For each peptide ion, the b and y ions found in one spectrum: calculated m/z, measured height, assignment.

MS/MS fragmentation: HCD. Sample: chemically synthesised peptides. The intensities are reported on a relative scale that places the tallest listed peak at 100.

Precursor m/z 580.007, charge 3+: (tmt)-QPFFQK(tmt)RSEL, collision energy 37
120.081	16	immonium F
132.102	4	y1
358.229	97	b1
431.271	2	y5^2
455.282	5	b2
495.301	2	y6^2
504.278	3	y4
568.835	3	y7^2
602.350	26	b3
617.871	11	b6^2
642.369	4	y8^2
690.896	100	y9^2
749.418	7	b4
861.536	1	y5
877.477	2	b5
989.594	2	y6
1136.662	3	y7
1380.784	6	y9

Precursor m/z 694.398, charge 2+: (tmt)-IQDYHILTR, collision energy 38
175.119	72	y1
276.167	11	y2
343.254	100	b1
389.251	13	y3
443.735	75	b5^2
471.313	13	b2
500.277	21	b6^2
502.335	13	y4
556.819	9	b7^2
586.340	95	b3
639.394	9	y5
749.403	73	b4
802.457	88	y6
886.462	47	b5
917.484	15	y7
999.546	13	b6
1045.542	32	y8

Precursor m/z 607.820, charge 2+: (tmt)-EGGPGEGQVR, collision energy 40
175.119	100	y1
274.187	5	y2
359.213	22	b1
416.234	11	b2
459.267	35	y4
473.256	33	b3
570.308	4	b4
627.330	24	b5
645.331	3	y6
742.384	13	y7
756.373	32	b6
799.406	7	y8
813.394	17	b7
856.427	38	y9
941.453	29	b8
1040.521	11	b9

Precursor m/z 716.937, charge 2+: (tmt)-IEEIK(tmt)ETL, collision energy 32
132.102	1	y1
233.150	3	y2
343.254	100	b1
472.297	38	b2
536.344	31	b5^2
600.866	82	b6^2
651.389	66	b7^2
714.424	22	b4
719.450	27	y4
832.534	18	y5
961.577	17	y6
1090.619	32	y7